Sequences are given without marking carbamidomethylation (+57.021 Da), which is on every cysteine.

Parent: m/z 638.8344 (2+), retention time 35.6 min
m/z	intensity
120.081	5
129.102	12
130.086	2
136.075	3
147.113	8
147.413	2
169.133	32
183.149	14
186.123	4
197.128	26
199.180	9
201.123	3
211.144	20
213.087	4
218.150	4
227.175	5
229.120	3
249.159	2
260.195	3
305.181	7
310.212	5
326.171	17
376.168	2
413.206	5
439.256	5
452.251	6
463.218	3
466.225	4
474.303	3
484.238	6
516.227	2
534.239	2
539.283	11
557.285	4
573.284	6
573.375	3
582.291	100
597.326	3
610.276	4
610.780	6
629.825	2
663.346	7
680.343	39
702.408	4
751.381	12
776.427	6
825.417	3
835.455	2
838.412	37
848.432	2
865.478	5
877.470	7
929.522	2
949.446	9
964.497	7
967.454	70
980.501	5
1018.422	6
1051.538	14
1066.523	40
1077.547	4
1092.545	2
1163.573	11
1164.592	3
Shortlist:
1. IPVESAPMFSAK	near certain
PTMs: none; Chemical formula: C58H93N13O17S; Calculated monoisotopic mass: 1275.6533 Da; Explained intensity: 78%; Neutral mass: 1275.654 Da; Stretches of unproven order: P7-M8
Fragment annotation:
* 120.081 = immonium F
* 129.102 = y1-H2O
* 130.086 = y1-NH3
* 147.113 = y1
* 169.133 = internal PV-CO
* 183.149 = a2
* 197.128 = internal PV
* 201.123 = y2-NH3
* 211.144 = b2
* 218.150 = y2
* 229.120 = internal VE
* 305.181 = y3
* 310.212 = b3
* 326.171 = internal PVE
* 376.168 = internal PMF
* 413.206 = internal PVES
* 439.256 = b4
* 452.251 = y4
* 484.238 = internal PVESA
* 534.239 = internal PMFSA
* 573.284 = y11-H2O++
* 582.291 = y11++
* 597.326 = b6
* 629.825 = p-H2O++
* 680.343 = y6
* 751.381 = y7
* 825.417 = b8
* 838.412 = y8
* 949.446 = y9-H2O
* 967.454 = y9
* 1066.523 = y10
* 1163.573 = y11
* 1164.592 = y11 13C
Probably mixed in: EAPDYEVLSVR/2 at m/z 639.32, with y4 474.303, y5 573.375, y6 702.408, y7 865.478, y8 980.501, y9 1077.547

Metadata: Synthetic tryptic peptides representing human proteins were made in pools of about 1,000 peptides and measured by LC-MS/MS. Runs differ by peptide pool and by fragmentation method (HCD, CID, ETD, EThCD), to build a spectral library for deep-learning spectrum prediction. Conditions of this sample: run type: standard; material: synthetic tryptic peptide pool. MS instrument: Orbitrap Fusion ETD | fragmentation: HCD. Sample: chemically synthesised peptides.